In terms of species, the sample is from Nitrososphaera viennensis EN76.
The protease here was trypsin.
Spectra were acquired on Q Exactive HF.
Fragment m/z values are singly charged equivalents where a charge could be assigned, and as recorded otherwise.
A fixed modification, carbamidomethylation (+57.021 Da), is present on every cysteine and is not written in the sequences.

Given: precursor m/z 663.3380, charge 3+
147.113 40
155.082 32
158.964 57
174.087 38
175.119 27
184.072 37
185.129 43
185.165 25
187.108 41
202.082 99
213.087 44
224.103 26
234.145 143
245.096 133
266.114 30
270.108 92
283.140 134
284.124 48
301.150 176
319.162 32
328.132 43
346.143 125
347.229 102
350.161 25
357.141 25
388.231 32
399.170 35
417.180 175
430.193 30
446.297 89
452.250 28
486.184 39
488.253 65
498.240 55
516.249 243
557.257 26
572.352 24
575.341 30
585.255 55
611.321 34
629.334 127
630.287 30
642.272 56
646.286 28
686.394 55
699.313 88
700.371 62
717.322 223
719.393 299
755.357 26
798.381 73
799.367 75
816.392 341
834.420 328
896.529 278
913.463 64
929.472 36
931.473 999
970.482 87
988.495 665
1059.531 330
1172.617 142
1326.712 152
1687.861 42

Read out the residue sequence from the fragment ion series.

Precursor (3+) at m/z 663.3380: neutral mass 1986.992 Da.

y ladder as read from the C-terminus, with water plus a proton (19.018) as the base:
y1 147.113: +128.095 = K
y2 234.145: +87.032 = S
y3 347.229: +113.084 = L/I
y4 446.297: +99.068 = V
y5 575.341: +129.044 = E
y7 719.393: +144.052 = a gap that fits G + S (order open)
y8 834.420: +115.027 = D
y9 931.473: +97.053 = P
y10 988.495: +57.022 = G
y11 1059.531: +71.036 = A
y12 1172.617: +113.086 = L/I
y? 1687.861: +515.244 = a gap, not read here
Intact peptide (MH+) less the final y ion: 300.14 = a gap that fits H + Y, or N + W (order open)

b ions, from the N-terminus, starting at a proton (1.007):
b2 202.082: +201.075 = a gap that fits N + S (order open)
b3 301.150: +99.068 = V
b? 646.286: +345.136 = a gap, not read here
b? 717.322: +71.036 = A
b? 816.392: +99.070 = V
b? 929.472: +113.080 = L/I

Putting the steps together: <201.075>V<345.136>AVLAGPD<144.052>EVLSK. This is not a full sequence. Read L as L or I.

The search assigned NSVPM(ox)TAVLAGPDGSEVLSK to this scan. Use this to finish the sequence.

201.075 Da is NS, whose residues add up to 201.075.
345.136 Da is PM(ox)T, whose residues add up to 345.136.
144.052 Da is GS, whose residues add up to 144.053.
The whole peptide comes to 1986.993 Da, against 1986.992 measured.

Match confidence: 99%
Annotated peaks: y1 at 147.11; GP internal at 155.08; a2 at 174.09; b2-H2O at 184.07; LA internal at 185.13; SV internal at 187.11; b2 at 202.08; PD internal at 213.09; y2 at 234.15; PM(ox) internal at 245.10; GPD internal at 270.11; b3-H2O at 283.14; b3-NH3 at 284.12; b3 at 301.15; PM(ox)T-H2O internal at 328.13; PM(ox)T internal at 346.14; y3 at 347.23; PDGS internal at 357.14; PM(ox)TA internal at 417.18; y4 at 446.30; PDGSE internal at 486.18; PM(ox)TAV internal at 516.25; y5 at 575.34; PDGSEV internal at 585.26; PM(ox)TAVL internal at 629.33; b6 at 646.29; b7-H2O at 699.31; b7 at 717.32; y7 at 719.39; b8-H2O at 798.38; b8-NH3 at 799.37; b8 at 816.39; y8 at 834.42; y9-H2O at 913.46; b9 at 929.47; y9 at 931.47; y10-H2O at 970.48; y10 at 988.50; y11 at 1059.53; y12 at 1172.62; y17 at 1687.86